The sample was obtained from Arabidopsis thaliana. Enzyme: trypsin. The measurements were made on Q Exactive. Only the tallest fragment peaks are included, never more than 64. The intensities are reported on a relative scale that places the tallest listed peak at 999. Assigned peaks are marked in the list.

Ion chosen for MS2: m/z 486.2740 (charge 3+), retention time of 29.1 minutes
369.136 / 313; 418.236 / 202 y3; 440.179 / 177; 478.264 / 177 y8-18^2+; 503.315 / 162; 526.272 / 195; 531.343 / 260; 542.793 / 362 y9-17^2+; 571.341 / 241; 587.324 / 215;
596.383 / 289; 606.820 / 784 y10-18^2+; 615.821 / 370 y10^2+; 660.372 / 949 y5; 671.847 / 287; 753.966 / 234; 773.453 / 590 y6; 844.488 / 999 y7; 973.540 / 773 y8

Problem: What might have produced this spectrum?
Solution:
1) LIEQEAIELKDR - 99%

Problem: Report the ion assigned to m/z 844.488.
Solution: Peak m/z 844.488 -> y7: the last 7 residues (AIELKDR), charge 1+.